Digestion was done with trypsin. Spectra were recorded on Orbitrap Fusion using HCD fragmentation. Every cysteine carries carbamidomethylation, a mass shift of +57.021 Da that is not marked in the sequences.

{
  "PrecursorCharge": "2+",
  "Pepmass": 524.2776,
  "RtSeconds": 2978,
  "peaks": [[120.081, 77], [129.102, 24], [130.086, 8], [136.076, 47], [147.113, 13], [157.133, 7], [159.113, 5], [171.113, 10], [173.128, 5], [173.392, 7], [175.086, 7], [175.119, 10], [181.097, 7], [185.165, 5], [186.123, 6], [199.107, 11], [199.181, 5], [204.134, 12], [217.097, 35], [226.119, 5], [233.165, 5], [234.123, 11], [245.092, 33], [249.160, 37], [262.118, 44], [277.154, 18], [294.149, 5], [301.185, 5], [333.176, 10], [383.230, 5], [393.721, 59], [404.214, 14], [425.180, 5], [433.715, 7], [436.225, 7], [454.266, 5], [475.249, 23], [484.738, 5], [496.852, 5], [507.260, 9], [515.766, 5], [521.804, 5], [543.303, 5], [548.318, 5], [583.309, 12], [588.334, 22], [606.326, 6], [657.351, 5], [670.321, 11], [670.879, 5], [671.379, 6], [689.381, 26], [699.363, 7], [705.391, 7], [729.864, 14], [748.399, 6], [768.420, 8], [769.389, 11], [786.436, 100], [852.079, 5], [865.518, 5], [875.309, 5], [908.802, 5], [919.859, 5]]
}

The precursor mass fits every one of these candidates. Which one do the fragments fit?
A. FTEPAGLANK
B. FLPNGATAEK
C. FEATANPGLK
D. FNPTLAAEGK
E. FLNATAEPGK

Option D, FNPTLAAEGK.

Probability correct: 99%
Labelled peaks:
147.113,y1
204.134,y2
333.176,y3
404.214,y4
475.249,y5
588.334,y6
689.381,y7
786.436,y8
393.721,y8++
262.118,b2
129.102,y1-H2O
130.086,y1-NH3
186.123,y2-H2O
768.420,y8-H2O
245.092,b2-NH3
234.123,a2
515.766,precursor-NH3++
171.113,int. PT-CO
181.097,int. PT-H2O
199.107,int. PT
383.230,int. PTLA
454.266,int. PTLAA
583.309,int. PTLAAE
120.081,imm F